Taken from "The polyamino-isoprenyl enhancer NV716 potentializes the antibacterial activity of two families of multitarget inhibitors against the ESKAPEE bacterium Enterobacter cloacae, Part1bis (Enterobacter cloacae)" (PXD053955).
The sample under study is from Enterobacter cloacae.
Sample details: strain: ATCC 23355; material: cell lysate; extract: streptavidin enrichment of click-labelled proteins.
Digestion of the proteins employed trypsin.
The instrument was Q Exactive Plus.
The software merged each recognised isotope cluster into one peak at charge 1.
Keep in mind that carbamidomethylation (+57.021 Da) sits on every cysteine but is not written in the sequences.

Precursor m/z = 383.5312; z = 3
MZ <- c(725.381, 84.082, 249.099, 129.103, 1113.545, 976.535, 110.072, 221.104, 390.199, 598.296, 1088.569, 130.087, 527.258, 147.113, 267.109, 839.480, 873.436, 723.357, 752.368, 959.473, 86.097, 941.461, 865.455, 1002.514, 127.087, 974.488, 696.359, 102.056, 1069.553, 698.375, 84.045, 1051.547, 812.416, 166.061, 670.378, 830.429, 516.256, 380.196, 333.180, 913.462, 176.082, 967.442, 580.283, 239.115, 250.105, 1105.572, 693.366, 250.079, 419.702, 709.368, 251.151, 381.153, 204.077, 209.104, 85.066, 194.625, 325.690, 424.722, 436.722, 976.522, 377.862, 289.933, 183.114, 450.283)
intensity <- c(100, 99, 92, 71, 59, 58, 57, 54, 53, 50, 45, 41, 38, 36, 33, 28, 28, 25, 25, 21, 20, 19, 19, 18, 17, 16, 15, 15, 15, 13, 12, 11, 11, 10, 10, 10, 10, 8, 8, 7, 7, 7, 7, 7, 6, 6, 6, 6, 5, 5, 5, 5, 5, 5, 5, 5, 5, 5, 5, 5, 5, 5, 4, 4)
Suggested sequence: EHLK[Carbamyl]AHGGEK
Estimated confidence: good
PTMs: carbamylation on K4
Intensity explained: 53%
Assignments: 84.045 [Imm-E-H2O], 84.082 [Imm-K-NH3], 86.097 [Imm-L/I], 102.056 [a1], 110.072 [Imm-H], 129.103 [y1-H2O], 130.087 [y1-NH3], 147.113 [y1], 239.115 [a2], 249.099 [b2-H2O], 267.109 [b2], 333.180 [y3], 380.196 [b3], 381.153 [HGGE internal], 390.199 [y4], 527.258 [y5], 580.283 [y6-H2O], 598.296 [y6], 752.368 [y7-NH3], 865.455 [y8-NH3], 873.436 [b8], 1002.514 [y9-NH3]